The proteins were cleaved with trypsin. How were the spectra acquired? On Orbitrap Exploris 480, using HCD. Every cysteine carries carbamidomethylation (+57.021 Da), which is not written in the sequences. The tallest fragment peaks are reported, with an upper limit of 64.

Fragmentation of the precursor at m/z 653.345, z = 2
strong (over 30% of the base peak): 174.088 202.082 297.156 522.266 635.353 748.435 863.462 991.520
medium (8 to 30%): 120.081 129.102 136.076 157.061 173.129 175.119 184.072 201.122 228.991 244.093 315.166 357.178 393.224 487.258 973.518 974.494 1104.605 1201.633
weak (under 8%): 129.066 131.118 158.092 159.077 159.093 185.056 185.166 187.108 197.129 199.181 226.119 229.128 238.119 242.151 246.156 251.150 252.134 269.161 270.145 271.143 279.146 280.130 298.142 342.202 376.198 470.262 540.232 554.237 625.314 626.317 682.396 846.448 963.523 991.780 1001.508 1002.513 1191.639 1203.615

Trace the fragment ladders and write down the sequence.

The uncharged mass of the precursor at m/z 653.345 (2+) is 1304.675 Da.

y ions: C-terminus first, starting mass water plus a proton (19.018):
y1 175.119: +156.101 = R
y2 246.156: +71.037 = A
y3 393.224: +147.068 = F
y4 522.266: +129.042 = E
y5 635.353: +113.087 = L/I
y6 748.435: +113.082 = L/I
y7 863.462: +115.027 = D
y8 991.520: +128.058 = Q
y9 1104.605: +113.085 = L/I
y10 1191.639: +87.034 = S
Gap from the last y ion to MH+: 114.04 = N

b series, reading in from the N-terminus, initial value a proton (1.007):
b2 202.082: +201.075 = a gap, perhaps N + S
b3 315.166: +113.084 = L/I

NSIQDLIEFAR, calculated mass 1304.672 Da, is the peptide that was matched. The ladders do not distinguish L from I.

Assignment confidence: very strong, 99%
Peak identities: immonium F 120.081, y1-NH3 158.092, internal SI-CO 173.129, a2 174.088, y1 175.119, b2-H2O 184.072, b2-NH3 185.056, internal SI 201.122, b2 202.082, y2-NH3 229.128, internal IQ 242.151, internal QD 244.093, y2 246.156, b3-H2O 297.156, b3-NH3 298.142, b3 315.166, internal DLI 342.202, internal IQD 357.178, y3-NH3 376.198, y3 393.224, internal IQDL 470.262, y8-H2O^2+ 487.258, y4 522.266, y5 635.353, y6 748.435, y7 863.462, y8-H2O 973.518, y8-NH3 974.494, y8 991.520, y9 1104.605, y10 1191.639